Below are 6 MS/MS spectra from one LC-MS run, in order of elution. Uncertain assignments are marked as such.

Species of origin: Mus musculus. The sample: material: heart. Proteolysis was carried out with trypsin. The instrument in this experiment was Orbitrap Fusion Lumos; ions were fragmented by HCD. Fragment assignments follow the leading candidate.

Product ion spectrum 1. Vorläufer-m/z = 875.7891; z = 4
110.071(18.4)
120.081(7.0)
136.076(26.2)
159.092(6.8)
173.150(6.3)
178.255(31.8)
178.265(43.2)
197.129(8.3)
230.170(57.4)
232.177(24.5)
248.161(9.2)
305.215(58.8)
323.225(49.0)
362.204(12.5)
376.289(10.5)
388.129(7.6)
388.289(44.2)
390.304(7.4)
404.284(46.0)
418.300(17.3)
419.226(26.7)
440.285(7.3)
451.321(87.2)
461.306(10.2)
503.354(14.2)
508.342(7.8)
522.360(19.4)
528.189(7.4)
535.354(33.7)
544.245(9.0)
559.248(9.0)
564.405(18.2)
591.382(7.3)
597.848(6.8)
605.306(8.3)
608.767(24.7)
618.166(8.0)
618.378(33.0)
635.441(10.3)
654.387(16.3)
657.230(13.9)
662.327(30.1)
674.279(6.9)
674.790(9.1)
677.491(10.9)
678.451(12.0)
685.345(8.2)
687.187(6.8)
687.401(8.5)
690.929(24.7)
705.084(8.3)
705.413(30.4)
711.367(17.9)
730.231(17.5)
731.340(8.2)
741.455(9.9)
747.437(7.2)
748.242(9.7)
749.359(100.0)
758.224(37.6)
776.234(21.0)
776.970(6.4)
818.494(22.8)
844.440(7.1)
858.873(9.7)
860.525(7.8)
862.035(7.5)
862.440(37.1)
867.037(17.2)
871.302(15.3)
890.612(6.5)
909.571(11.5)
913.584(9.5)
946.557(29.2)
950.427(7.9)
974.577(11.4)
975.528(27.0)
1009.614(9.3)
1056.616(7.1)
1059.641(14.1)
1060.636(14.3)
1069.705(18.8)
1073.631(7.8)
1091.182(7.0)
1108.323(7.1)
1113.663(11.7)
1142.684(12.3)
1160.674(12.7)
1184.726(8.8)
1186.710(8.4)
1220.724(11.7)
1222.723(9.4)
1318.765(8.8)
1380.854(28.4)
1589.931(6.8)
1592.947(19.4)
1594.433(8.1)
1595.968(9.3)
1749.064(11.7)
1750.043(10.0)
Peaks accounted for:
y1 +K[TMTpro]: 451.321
y3 +WK[TMTpro]: 1069.705
y3^2+: 535.354
y4 +D: 1184.726
y6 +PV: 1380.854
y6^2+: 690.929
y7^2+ +T: 741.455
y8^2+ +A: 776.970
y10 +PV: 1749.064
y11^2+ +K[TMTpro]: 1091.182
b1 +[TMTpro]-V: 404.284
b2 +V: 503.354
b3 +D: 618.378
b4 +S: 705.413
b5 +L: 818.494
b6 +Q: 946.557
b7 +L: 1059.641
b8 +T: 1160.674
b10 +GT: 1318.765
b14^2+: 1009.614
b4-H2O: 687.401
b8-H2O: 1142.684
b11-H2O^2+: 867.037
a1: 376.289
internal GTK[TMTpro]: 591.382
imm(W): 159.092
tag ion: 305.215
b7 isotope: 1060.636
Candidates: {"[TMTpro]-VVDSLQLTGTK[TMTpro]PVATPVDWK[TMTpro]K[TMTpro] isolated at M+1": "99%"}
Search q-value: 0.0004; Organism: Mus musculus; Observed mass: 3499.127 Da (M+1 peak)

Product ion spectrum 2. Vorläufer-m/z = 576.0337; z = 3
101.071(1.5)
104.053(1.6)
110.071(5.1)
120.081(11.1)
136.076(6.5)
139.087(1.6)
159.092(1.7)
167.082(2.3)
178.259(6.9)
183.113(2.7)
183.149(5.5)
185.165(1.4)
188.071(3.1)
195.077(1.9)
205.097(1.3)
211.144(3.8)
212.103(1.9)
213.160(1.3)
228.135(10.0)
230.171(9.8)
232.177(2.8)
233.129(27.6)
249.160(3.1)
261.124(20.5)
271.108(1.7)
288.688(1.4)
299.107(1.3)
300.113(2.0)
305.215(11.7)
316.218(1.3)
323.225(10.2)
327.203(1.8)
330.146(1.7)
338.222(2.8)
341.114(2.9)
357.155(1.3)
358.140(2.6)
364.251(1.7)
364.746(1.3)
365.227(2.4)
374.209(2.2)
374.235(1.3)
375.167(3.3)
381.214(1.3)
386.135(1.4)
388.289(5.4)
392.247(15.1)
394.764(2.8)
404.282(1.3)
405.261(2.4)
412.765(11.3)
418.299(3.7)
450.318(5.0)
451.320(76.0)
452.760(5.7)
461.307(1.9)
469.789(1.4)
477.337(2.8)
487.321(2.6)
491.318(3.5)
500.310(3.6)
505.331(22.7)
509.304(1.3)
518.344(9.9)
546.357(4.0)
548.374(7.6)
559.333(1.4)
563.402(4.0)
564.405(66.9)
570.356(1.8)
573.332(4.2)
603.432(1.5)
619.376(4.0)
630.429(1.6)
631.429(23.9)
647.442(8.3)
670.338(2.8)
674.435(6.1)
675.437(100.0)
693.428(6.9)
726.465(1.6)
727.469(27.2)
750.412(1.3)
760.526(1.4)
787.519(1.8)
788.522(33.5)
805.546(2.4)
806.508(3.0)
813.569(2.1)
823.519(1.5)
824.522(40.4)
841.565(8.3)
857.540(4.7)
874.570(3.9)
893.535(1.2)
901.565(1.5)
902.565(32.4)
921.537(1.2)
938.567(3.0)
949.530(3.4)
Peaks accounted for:
y1 +K[TMTpro]: 451.320
y2 +I: 564.405
y3 +Y: 727.469
y4 +P: 824.522
y4^2+: 412.765
y5 +N: 938.567
y5^2+: 469.789
b1 +[TMTpro]-S: 392.247
b2 +L: 505.331
b4 +AV: 675.437
b5 +L: 788.522
b6 +N: 902.565
y4-H2O: 806.508
y5-NH3: 921.537
b2-H2O: 487.321
a1: 364.251
a2: 477.337
a3: 548.374
a4: 647.442
a5: 760.526
a6: 874.570
prec-NH3^3+: 570.356
internal VL-CO: 185.165
internal NP: 212.103
internal VL: 213.160
internal LN: 228.135
internal PY-CO: 233.129
internal PY: 261.124
internal VLN: 327.203
internal PYI: 374.209
internal NPY: 375.167
imm(Y): 136.076
tag ion: 305.215
Candidates: {"[TMTpro]-SLAVLNPYIK[TMTpro]": "99%"}
Precursor mass error: +6.2 ppm; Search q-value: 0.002; Organism: Mus musculus; Observed mass: 1725.079 Da; Peptide ends: one end was not made by the enzyme

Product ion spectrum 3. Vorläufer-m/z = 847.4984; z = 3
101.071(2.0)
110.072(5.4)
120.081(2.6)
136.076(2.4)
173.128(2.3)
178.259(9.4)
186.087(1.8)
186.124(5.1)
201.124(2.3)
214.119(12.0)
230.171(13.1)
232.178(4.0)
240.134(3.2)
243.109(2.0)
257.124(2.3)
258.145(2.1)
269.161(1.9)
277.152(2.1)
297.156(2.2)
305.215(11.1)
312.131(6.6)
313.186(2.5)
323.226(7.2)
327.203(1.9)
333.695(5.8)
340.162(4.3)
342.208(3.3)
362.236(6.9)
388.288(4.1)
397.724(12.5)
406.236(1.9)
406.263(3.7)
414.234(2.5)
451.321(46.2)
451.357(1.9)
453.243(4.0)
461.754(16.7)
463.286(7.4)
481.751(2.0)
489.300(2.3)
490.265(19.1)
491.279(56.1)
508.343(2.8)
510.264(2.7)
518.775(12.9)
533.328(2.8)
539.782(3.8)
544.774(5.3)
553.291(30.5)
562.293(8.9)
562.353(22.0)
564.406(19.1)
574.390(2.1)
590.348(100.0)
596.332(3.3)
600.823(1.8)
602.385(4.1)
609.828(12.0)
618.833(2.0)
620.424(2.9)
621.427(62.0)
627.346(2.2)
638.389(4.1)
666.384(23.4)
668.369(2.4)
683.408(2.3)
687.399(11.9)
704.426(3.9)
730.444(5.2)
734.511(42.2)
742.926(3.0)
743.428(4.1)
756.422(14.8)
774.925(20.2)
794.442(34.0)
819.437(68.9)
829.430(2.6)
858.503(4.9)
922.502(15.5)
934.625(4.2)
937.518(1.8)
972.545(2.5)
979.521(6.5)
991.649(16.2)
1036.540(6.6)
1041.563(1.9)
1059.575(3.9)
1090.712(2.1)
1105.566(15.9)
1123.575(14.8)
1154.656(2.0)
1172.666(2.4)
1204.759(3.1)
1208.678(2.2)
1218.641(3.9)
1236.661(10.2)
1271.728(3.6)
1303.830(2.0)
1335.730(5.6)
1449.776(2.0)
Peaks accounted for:
y1 +K[TMTpro]: 451.321
y2 +L: 564.406
y3 +G: 621.427
y4 +I: 734.511
y6 +SI: 934.625
y7 +G: 991.649
y8 +V: 1090.712
y9 +N: 1204.759
y10 +V: 1303.830
b1 +[TMTpro]-T: 406.263
b3 +M[Oxidation]I: 666.384
b4 +Q: 794.442
b5 +Q: 922.502
b6 +G: 979.521
b7 +G: 1036.540
b8 +S: 1123.575
b9 +I: 1236.661
b10 +V: 1335.730
b11 +N: 1449.776
b2-CH4SO: 489.300
b3-CH4SO: 602.385
b4-CH4SO: 730.444
b5-CH4SO: 858.503
b7-CH4SO: 972.545
b8-CH4SO: 1059.575
b8-H2O: 1105.566
b9-CH4SO: 1172.666
b9-H2O: 1218.641
b10-CH4SO: 1271.728
a3: 638.389
internal GSI-H2O: 240.134
internal QGG: 243.109
internal GSI: 258.145
internal VNV: 313.186
internal IVN: 327.203
internal SIVN: 414.234
imm(Q): 101.071
tag ion: 305.215
Candidates: {"[TMTpro]-TM[Oxidation]IQQGGSIVNVGSIIGLK[TMTpro] isolated at M+1": "99%"}
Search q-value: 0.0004; Organism: Mus musculus; Observed mass: 2539.473 Da (M+1 peak)

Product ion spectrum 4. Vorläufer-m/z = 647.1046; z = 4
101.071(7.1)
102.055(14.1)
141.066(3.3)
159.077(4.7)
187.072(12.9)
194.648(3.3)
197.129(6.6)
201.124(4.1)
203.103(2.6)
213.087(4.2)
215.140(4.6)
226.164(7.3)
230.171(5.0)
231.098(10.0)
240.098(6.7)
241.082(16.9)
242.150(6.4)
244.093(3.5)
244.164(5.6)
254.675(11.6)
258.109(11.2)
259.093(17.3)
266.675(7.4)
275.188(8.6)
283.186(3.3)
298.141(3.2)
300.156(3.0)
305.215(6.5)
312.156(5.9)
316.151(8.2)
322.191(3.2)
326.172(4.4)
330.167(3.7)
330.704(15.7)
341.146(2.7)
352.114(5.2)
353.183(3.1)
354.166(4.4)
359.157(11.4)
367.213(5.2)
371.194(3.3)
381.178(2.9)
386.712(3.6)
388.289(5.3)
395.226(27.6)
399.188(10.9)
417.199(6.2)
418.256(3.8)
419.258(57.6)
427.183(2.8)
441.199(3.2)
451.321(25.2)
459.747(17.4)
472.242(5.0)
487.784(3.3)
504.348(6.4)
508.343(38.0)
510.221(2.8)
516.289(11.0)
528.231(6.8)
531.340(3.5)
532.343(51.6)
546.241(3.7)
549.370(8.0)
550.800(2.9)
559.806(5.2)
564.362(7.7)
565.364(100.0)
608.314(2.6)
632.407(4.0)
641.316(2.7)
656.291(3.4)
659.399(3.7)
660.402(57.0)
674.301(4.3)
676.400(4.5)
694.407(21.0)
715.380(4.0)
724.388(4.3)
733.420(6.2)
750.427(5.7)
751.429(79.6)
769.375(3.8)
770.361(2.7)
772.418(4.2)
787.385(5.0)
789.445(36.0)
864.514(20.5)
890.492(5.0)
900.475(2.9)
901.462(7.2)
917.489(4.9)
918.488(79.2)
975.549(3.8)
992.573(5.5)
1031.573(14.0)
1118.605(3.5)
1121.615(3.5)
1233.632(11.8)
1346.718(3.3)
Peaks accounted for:
y1 +K[TMTpro]: 451.321
y1^2+: 226.164
y2 +G: 508.343
y2^2+: 254.675
y10^2+: 676.400
b1 +[TMTpro]-N: 419.258
b2 +L: 532.343
b3 +Q: 660.402
b4 +E: 789.445
b5 +E: 918.488
b6 +I: 1031.573
b7 +S: 1118.605
b8 +D: 1233.632
b9 +L: 1346.718
b4-NH3: 772.418
b5-H2O: 900.475
b5-NH3: 901.462
a2: 504.348
a3: 632.407
a5: 890.492
internal ISD-H2O: 298.141
internal EIS-H2O: 312.156
internal ISD: 316.151
internal EIS: 330.167
internal LQE-H2O: 353.183
internal LQE: 371.194
internal SDLT: 417.199
imm(Q): 101.071
imm(E): 102.055
tag ion: 305.215
Candidates: {"[TMTpro]-NLQEEISDLTDQVSLSGK[TMTpro] isolated at M+1": "90%", "[TMTpro]-NLQEEISDLTDQ[Deamidated]VSLSGK[TMTpro]": "10%"}
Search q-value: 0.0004; Organism: Mus musculus; Observed mass: 2584.389 Da (M+1 peak)

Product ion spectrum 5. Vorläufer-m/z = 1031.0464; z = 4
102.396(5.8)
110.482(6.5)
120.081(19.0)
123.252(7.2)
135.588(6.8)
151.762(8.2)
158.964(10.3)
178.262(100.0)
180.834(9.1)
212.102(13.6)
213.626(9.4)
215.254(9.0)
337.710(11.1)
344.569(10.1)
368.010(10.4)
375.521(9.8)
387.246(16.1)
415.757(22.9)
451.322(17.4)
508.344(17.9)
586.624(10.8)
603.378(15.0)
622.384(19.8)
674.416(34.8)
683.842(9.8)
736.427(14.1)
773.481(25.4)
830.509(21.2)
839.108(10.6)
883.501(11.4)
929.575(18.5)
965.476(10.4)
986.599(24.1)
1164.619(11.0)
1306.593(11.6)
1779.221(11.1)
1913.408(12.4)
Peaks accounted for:
y1 +K[TMTpro]: 451.322
y2 +G: 508.344
y3 +N: 622.384
y4 +N: 736.427
y5 +F: 883.501
b3 +[TMTpro]-GLQ: 603.378
b4 +A: 674.416
b5 +V: 773.481
b6 +G: 830.509
b7 +V: 929.575
b8 +G: 986.599
internal PN: 212.102
imm(F): 120.081
Candidates: {"[TMTpro]-GLQAVGVGIFPNLGLVNHDC[Carbamidomethyl]WPNC[Carbamidomethyl]TVIFNNGK[TMTpro] isolated at M+2": "55%", "[TMTpro]-GLQAVGVGIFPNLGLVN[Deamidated]HDC[Carbamidomethyl]WPNC[Carbamidomethyl]TVIFNNGK[TMTpro] isolated at M+1": "10%", "[TMTpro]-GLQAVGVGIFPNLGLVNHDC[Carbamidomethyl]WPN[Deamidated]C[Carbamidomethyl]TVIFNNGK[TMTpro] isolated at M+1": "10%", "[TMTpro]-GLQAVGVGIFPN[Deamidated]LGLVNHDC[Carbamidomethyl]WPNC[Carbamidomethyl]TVIFNNGK[TMTpro] isolated at M+1": "10%"}
Organism: Mus musculus; Observed mass: 4120.156 Da (M+2 peak)

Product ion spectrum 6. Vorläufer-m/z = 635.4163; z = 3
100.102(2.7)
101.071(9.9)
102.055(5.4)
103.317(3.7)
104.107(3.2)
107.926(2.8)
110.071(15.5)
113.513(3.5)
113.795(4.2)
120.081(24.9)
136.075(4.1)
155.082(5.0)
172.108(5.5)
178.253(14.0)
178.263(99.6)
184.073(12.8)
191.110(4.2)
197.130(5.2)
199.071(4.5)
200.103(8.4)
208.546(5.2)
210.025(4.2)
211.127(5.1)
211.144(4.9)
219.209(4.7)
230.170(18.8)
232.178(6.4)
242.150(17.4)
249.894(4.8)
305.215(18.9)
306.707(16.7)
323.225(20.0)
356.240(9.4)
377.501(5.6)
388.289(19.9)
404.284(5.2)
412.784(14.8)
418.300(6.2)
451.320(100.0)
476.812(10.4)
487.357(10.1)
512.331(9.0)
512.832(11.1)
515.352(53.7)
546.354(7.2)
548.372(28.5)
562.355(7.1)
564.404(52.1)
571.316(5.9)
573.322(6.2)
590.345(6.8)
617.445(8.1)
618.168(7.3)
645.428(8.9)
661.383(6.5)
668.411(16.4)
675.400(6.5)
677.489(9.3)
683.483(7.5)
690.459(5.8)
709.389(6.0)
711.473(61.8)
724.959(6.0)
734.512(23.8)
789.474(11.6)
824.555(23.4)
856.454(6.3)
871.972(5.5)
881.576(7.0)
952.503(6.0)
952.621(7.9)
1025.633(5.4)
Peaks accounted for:
y1 +K[TMTpro]: 451.320
y2 +L: 564.404
y3 +I: 677.489
y4 +G: 734.512
y5 +F: 881.576
y6^2+ +A: 476.812
b2 +[TMTpro]-PI: 515.352
b4 +PV: 711.473
b5 +I: 824.555
b6 +Q: 952.621
a2: 487.357
a4: 683.483
imm(Q): 101.071
imm(F): 120.081
tag ion: 305.215
Candidates: {"[TMTpro]-PIPVIQAFGILK[TMTpro]": "99%"}
Precursor mass error: +6.0 ppm; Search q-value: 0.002; Organism: Mus musculus; Observed mass: 1903.227 Da; Peptide ends: one end was not made by the enzyme